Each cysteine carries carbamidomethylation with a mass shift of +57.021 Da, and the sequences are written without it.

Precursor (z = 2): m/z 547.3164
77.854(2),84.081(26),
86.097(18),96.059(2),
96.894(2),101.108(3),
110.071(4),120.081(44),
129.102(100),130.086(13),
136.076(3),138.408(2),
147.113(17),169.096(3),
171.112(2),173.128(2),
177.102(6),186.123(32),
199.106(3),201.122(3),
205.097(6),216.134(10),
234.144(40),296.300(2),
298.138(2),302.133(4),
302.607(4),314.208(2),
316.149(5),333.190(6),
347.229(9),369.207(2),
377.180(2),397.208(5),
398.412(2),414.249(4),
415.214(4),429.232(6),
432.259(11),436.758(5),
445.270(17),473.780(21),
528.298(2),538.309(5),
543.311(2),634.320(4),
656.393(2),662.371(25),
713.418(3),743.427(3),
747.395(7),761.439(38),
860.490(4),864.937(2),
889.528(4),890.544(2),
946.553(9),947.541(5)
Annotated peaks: 147.113: y1 | 234.144: y2 | 347.229: y3 | 662.371: y6 | 761.439: y7 | 889.528: y8 | 445.270: y8 2+ | 946.553: y9 | 473.780: y9 2+ | 205.097: b2 | 333.190: b3 | 432.259: b4 | 634.320: b6 | 747.395: b7 | 860.490: b8 | 129.102: y1-H2O | 130.086: y1-NH3 | 216.134: y2-H2O | 743.427: y7-H2O | 436.758: y8-NH3 2+ | 414.249: b4-H2O | 177.102: a2 | 538.309: p-H2O 2+ | 173.128: internal SL-CO | 186.123: internal GK | 201.122: internal SL | 298.138: internal DSL-H2O | 302.133: internal VDS | 314.208: internal SLL | 316.149: internal DSL | 429.232: internal DSLL | 84.081: K-NH3 immonium | 86.097: L/I immonium | 101.108: K immonium | 120.081: F immonium
Best match: FGKVDSLLSK (99%)
Monoisotopic mass: 1092.6179 Da | Precursor error: +0.3 ppm | Intensity explained: 89% | Bonds covered: 8 of 9 | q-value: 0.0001 | Protein match: Cholesterol oxidase (ASPBRDRAFT_204420, A0A1L9URA2) | Neutral mass: 1092.618 Da

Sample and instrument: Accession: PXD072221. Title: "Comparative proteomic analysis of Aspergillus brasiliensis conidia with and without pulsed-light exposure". Derived from Aspergillus brasiliensis CBS 101740. Conditions of this sample: strain: CBS 101740; material: conidia; treatment: untreated control; dose: 0 J/cm2. The protein sample was treated with trypsin for digestion. What were the spectra measured on? Q Exactive HF.